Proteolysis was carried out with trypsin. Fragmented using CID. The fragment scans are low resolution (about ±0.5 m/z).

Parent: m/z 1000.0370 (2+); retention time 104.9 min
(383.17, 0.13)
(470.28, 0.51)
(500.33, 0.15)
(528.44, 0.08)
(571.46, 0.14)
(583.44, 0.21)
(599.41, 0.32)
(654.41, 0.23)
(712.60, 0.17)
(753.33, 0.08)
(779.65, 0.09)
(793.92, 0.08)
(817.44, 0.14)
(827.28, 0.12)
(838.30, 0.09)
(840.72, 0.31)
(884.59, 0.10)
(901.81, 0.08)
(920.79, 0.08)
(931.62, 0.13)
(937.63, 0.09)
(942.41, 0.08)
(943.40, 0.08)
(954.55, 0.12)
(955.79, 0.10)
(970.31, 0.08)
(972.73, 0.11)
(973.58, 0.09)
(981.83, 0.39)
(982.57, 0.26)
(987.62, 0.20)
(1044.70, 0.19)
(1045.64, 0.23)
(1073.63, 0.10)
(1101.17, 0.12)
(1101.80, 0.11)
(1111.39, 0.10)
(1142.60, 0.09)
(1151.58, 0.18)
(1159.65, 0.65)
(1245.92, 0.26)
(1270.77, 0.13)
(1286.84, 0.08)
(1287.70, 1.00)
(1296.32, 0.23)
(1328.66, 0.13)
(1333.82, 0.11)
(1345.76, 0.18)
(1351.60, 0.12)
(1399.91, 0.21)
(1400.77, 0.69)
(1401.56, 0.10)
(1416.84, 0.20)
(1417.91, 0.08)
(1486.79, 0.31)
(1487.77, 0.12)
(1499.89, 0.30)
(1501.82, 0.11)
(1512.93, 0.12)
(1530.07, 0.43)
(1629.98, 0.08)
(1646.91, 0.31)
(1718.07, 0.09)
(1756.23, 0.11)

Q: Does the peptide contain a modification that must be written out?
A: Yes. On the peptide: a heavy SILAC label on R18.

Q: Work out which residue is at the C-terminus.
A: The residue is arginine (R).

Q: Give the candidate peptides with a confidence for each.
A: APAIFVIQNNNYAISTPR[+10.0083]
P(correct): 0.99

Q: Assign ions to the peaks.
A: 383.17 [y3], 470.28 [y4], 500.33 [b5], 571.46 [a6], 583.44 [y5], 599.41 [b6], 654.41 [y6], 712.60 [b7], 817.44 [y7], 840.72 [b8], 931.62 [y8], 937.63 [b9-NH3], 954.55 [b9], 1045.64 [y9], 1142.60 [y10-NH3], 1159.65 [y10], 1270.77 [y11-NH3], 1287.70 [y11], 1328.66 [b12-NH3], 1345.76 [b12], 1400.77 [y12], 1416.84 [b13], 1417.91 [b13+i], 1499.89 [y13], 1512.93 [b14-NH3], 1530.07 [b14], 1629.98 [y14-NH3], 1646.91 [y14], 1718.07 [b16]

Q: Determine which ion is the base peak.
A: The signal at m/z 1287.70 is annotated y11: the last 11 residues (QNNNYAISTPR), charge 1+.

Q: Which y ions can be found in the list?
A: y3, y4, y5, y6, y7, y8, y9, y10, y11, y12, y13 and y14.

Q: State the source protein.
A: Pyruvate dehydrogenase E1 component subunit alpha (pdhA, P60089), residues 195 to 212.

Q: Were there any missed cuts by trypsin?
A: No missed sites.